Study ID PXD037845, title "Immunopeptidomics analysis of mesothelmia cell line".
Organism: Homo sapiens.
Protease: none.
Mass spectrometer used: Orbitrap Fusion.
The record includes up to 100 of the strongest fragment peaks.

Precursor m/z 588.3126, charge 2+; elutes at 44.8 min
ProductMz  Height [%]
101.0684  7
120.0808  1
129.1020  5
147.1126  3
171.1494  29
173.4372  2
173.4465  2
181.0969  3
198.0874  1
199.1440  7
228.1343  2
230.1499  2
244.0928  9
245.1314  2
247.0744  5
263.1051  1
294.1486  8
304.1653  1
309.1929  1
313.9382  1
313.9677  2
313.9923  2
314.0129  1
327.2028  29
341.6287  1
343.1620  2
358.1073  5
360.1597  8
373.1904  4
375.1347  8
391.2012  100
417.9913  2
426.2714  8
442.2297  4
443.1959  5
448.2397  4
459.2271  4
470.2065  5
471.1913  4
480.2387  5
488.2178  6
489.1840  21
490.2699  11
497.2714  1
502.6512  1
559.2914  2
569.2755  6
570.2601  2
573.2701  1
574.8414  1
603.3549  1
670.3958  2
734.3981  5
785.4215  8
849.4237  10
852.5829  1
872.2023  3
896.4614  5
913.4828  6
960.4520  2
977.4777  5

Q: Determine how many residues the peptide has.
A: It contains 10 residues.

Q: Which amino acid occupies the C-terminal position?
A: K (lysine).

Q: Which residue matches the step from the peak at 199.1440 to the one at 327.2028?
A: The residue matching the gap of 128.0588 is glutamine (Q), residue mass 128.0586.

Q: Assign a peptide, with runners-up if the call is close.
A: VVQDMLVPM(+15.99)K, secure, 99%

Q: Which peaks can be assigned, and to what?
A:
147.1126,y1
294.1486,y2
391.2012,y3
490.2699,y4
603.3549,y5
734.3981,y6
849.4237,y7
977.4777,y8
199.1440,b2
327.2028,b3
442.2297,b4
573.2701,b5
785.4215,b7
129.1020,y1-H2O
230.1499,y2-CH4SO
373.1904,y3-H2O
426.2714,y4-CH4SO
670.3958,y6-CH4SO
913.4828,y8-CH4SO
960.4520,y8-NH3
480.2387,y8-H2O(2+)
309.1929,b3-H2O
171.1494,a2
228.1343,internal VQ
244.0928,internal QD
245.1314,internal ML
247.0744,internal DM
343.1620,internal VQD
360.1597,internal DML
375.1347,internal QDM
459.2271,internal DMLV
488.2178,internal QDML